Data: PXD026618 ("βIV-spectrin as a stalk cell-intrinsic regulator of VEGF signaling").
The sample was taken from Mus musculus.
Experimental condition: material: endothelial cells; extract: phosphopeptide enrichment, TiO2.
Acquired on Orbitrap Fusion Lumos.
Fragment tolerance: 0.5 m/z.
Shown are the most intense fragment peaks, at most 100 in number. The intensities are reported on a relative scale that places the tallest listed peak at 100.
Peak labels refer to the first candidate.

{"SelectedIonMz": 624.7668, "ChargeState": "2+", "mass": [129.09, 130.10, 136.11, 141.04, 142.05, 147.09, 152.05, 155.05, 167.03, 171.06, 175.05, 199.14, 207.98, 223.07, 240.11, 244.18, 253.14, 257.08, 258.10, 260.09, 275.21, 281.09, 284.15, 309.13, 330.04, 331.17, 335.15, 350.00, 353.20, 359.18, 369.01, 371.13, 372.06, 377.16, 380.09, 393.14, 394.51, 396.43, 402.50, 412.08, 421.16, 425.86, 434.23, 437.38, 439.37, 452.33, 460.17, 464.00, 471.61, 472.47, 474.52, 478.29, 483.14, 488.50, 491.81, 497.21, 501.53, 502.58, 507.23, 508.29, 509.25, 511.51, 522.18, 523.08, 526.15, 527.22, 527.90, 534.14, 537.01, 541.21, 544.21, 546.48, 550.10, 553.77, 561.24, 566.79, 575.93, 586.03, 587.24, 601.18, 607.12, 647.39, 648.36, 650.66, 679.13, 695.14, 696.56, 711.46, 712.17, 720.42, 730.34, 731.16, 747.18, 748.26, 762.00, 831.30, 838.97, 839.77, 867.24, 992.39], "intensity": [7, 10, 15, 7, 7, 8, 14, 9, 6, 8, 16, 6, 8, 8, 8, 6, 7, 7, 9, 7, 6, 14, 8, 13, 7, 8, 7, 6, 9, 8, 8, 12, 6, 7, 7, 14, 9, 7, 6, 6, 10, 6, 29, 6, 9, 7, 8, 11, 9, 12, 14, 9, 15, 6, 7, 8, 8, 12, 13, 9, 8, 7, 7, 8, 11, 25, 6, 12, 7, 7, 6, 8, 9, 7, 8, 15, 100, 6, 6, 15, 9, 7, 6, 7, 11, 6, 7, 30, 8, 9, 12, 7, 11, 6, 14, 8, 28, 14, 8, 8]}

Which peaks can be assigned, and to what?
mz,ion
175.05,y1
371.13,y3
472.47,y4
601.18,y5
730.34,y6
867.24,y7
434.23,y7^2
257.08,y2-17
353.20,y3-18
284.15,b3-98
421.16,b4-98
550.10,b5-98
679.13,b6-98
575.93,parent-98^2
731.16,y6 iso1

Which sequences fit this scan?
S[Phospho]VDHEETPVR
Conf.: 99%